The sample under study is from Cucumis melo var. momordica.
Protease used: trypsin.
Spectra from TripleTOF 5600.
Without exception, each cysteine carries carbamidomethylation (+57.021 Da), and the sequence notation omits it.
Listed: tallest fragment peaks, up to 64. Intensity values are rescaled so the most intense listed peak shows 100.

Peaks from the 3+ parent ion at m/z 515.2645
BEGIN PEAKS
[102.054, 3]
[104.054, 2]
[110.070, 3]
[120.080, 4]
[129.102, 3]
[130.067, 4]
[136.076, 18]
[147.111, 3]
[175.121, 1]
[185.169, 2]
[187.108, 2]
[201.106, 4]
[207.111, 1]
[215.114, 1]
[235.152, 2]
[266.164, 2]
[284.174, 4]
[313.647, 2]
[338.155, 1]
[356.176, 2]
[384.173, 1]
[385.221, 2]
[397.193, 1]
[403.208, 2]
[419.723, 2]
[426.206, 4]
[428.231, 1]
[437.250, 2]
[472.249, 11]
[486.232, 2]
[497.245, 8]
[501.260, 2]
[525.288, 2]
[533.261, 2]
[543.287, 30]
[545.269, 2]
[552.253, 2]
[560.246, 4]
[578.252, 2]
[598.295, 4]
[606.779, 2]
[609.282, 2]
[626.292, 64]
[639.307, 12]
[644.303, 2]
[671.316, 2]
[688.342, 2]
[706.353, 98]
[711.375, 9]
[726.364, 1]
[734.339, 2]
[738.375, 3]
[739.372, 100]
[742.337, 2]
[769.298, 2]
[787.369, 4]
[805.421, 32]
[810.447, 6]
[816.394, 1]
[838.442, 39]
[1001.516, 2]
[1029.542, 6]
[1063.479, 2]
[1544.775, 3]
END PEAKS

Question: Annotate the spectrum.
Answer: 102.054: imm. E, 110.070: imm. H, 129.102: y1-H2O, 136.076: imm. Y, 147.111: y1, 284.174: y2, 313.647: b6^2+, 385.221: y3, 403.208: y7^2+, 419.723: b8^2+, 426.206: b4, 472.249: y4, 497.245: b5, 501.260: b9^2+, 525.288: y5-H2O, 543.287: y5, 598.295: a6, 626.292: b6, 688.342: y6-H2O, 706.353: y6, 711.375: a7, 739.372: b7, 805.421: y7, 810.447: a8, 838.442: b8, 1001.516: b9, 1029.542: y9-H2O

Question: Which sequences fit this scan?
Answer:
1) RPGDAEIVYASTHK (0.99)

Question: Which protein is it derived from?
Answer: UDP-glucose 4-epimerase (E5676_scaffold21G003950, A0A5A7TSN5), residues 280 to 293.